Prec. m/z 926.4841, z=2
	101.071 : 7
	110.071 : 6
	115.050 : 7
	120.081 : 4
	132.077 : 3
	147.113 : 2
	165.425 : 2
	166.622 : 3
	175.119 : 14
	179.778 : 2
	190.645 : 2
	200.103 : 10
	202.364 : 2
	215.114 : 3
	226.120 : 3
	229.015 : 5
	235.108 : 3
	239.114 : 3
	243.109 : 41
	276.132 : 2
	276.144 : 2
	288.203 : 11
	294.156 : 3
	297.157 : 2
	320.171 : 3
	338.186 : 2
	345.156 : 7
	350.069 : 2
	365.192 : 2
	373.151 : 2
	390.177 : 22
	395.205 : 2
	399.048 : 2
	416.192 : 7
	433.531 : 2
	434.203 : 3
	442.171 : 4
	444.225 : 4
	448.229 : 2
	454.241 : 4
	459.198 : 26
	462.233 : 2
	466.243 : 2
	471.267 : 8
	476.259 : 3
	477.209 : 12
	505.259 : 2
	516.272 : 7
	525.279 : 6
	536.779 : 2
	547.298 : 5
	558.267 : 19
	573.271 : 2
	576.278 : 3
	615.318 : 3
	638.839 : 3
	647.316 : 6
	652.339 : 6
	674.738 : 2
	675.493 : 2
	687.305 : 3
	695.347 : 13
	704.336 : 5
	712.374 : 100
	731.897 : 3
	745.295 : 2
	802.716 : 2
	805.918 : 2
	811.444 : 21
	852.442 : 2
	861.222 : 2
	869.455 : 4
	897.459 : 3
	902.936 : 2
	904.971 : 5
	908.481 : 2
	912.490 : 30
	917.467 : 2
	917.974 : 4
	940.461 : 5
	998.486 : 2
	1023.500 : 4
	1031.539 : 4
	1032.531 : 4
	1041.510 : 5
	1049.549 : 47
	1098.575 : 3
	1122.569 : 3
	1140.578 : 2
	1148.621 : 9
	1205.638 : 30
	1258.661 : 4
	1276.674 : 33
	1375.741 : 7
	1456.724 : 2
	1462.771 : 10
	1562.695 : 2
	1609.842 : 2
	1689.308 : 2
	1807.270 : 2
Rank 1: [+43.0058]-AQFSVAGVHTVPGSPQAR (near certain)
Mods: carbamylation on the N-terminus
Formula: C80H126N26O25
Calculated monoisotopic mass: 1850.9387 Da
Mass error: +8.0 ppm
Share of listed intensity explained: 82%
Backbone bonds with an ion: 14 of 17
Protein: Tensin-1 (TNS1, Q9HBL0)
Location: 1268-1285
Observed mass: 1850.954 Da
Matched peaks: y7 (712.374) | y10 (1049.549) | b2 (243.109) | y13 (1276.674) | y12 (1205.638) | y9 (912.490) | b4-H2O (459.198) | b3 (390.177) | y8 (811.444) | b5-H2O (558.267) | y1 (175.119) | y7-NH3 (695.347) | b4 (477.209) | internal-QA (200.103) | y15 (1462.771) | y11 (1148.621) | y4 (471.267) | Imm-Q (101.071) | y10-H2O++ (516.272) | y14 (1375.741) | b1 (115.050) | Imm-H (110.071) | y10++ (525.279) | b6 (647.316) | b10 (1041.510) | b9 (940.461) | b7 (704.336) | y17++ (869.455) | y10-NH3 (1032.531) | y4-NH3 (454.241) | y10-H2O (1031.539) | y13-H2O (1258.661) | precursor-H2O++ 13C (917.974) | Imm-F (120.081) | b10-H2O (1023.500) | y6 (615.318) | internal-HT (239.114) | y13++ (638.839) | internal-FS (235.108) | internal-GVH (294.156) | b5 (576.278) | b11-H2O (1122.569) | internal-PQ (226.120) | b7-NH3 (687.305) | a2 (215.114) | y15++ (731.897) | precursor-H2O++ (917.467) | b11 (1140.578) | b3-NH3 (373.151) | internal-AGVH (365.192) | internal-PQA (297.157) | internal-QF (276.132) | internal-QFSV (462.233) | y16 (1609.842) | internal-GVHT (395.205)

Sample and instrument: The sample is from Homo sapiens. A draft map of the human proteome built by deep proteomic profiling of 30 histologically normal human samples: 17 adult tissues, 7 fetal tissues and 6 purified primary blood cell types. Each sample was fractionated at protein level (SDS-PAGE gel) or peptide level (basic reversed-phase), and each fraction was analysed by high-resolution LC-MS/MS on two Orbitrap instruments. The protease here was trypsin. The technique used to fragment the peptides was HCD.